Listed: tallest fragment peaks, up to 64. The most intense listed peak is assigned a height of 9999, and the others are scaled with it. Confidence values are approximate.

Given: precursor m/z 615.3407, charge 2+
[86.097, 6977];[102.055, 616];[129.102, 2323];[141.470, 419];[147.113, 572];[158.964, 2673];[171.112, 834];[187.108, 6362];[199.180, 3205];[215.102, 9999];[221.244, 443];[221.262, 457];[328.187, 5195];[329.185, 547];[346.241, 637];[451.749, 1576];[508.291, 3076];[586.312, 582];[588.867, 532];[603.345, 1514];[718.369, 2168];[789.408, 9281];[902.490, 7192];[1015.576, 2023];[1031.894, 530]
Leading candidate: DVIIADQEKAK [99%]
PTMs: none | Formula: C53H92N14O19 | Error: +0.4 ppm | Explained intensity: 86% | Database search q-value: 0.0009 | Neutral mass: 1228.667 Da
Annotated peaks: 86.097 -> imm. L/I, 102.055 -> imm. E, 129.102 -> y1-H2O, 147.113 -> y1, 187.108 -> a2, 215.102 -> b2, 328.187 -> b3, 346.241 -> y3, 451.749 -> y8++, 508.291 -> y9++, 586.312 -> y5-NH3, 603.345 -> y5, 718.369 -> y6, 789.408 -> y7, 902.490 -> y8, 1015.576 -> y9

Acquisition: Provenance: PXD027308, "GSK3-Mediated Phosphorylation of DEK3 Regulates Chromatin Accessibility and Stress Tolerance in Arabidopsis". Sample organism: Arabidopsis thaliana. Recorded for this sample: material: seedling nuclei; time: 10 days old; genotype: DEK3 T313D-GFP (phospho-mimic); treatment: GFP immunoprecipitation; extract: anti-GFP pull-down of cross-linked nuclear extract. Protease: trypsin. The peptide ions were fragmented by HCD; the mass spectrometer was Q Exactive.